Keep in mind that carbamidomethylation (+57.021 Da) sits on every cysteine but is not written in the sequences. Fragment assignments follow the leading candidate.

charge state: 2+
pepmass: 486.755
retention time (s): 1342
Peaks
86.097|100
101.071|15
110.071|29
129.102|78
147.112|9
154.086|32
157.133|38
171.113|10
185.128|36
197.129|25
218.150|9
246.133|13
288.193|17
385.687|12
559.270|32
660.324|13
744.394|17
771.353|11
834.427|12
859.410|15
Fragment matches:
m/z 86.097: immonium L/I
m/z 129.102: y1-18
m/z 157.133: a2
m/z 185.128: b2
m/z 559.270: y5
m/z 101.071: immonium Q
m/z 859.410: y8
m/z 660.324: y6
m/z 385.687: y7-18^2
m/z 771.353: y7-17
m/z 218.150: y2
m/z 147.112: y1
Best candidate: LAQTPDEAK
Confidence: 0.99
PTMs: none; Formula: C41H69N11O16; Monoisotopic mass: 971.4924 Da; Cleavages seen: 6 of 8; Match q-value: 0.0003; Protein: Succinate--CoA ligase [ADP-forming] subunit beta (sucC, A0A9R0NRH5); Order taken from the database: P5-E7

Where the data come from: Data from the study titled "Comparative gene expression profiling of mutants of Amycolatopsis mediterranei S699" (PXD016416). This sample is of Amycolatopsis mediterranei S699 origin. Sample details: material: cells. The protease used was trypsin. What were the spectra measured on? Q Exactive.